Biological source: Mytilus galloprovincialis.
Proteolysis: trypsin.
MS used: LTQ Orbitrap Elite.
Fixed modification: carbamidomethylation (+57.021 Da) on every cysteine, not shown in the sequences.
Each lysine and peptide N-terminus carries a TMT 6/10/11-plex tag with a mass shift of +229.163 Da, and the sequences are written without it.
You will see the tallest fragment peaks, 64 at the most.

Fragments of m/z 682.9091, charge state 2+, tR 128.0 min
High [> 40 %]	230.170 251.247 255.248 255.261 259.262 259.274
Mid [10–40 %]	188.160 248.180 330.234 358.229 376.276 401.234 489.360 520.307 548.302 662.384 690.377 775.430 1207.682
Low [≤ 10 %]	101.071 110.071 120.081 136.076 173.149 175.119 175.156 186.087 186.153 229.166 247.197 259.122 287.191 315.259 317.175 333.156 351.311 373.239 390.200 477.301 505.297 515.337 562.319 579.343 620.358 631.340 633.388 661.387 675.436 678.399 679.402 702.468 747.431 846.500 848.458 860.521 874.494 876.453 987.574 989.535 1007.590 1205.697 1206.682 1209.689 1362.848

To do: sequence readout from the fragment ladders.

Converting the precursor at m/z 682.9091 (2+) to neutral mass gives 1363.804 Da.

y fragments, read from the C-terminus, starting with one water and one proton (19.018):
y1 376.276: +357.258 = K(+229.16)
y2 489.360: +113.084 = L/I
y3 675.436: +186.076 = W
y5 860.521: +185.085 = tentatively A + N, or G + Q, order unknown
y6 1007.590: +147.069 = F
Subtract the last y ion from the whole peptide (MH+): 357.22 = Q with the terminal +229.16

b series, N-terminal residue first, counted from a proton (1.007):
b1 358.229: +357.222 = Q with the terminal +229.16
b2 505.297: +147.068 = F
b3 562.319: +57.022 = G
b4 690.377: +128.058 = Q
b5 876.453: +186.076 = W
b6 989.535: +113.082 = L/I
Delta (MH+ - H2O - last b): 357.27 = K(+229.16)

The spectrum matches QFGQWLK, whose calculated mass is 1363.802 Da. The mass differences alone cannot distinguish L from I.

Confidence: firm, 99%
Peaks accounted for: y1 = 376.276, y2 = 489.360, y3 = 675.436, y5 = 860.521, y6 = 1007.590, b1 = 358.229, b2 = 505.297, b3 = 562.319, b4 = 690.377, b5 = 876.453, b6 = 989.535, a1 = 330.234, a2 = 477.301, a4 = 662.384, a5 = 848.458, Q immonium = 101.071, F immonium = 120.081, cleaved tag = 230.170
Probably co-isolated: GNFINVLK (2+, m/z 681.93): b2 = 401.234, b3 = 548.302, b4 = 661.387, y4 = 702.468, b5 = 775.430, b6 = 874.494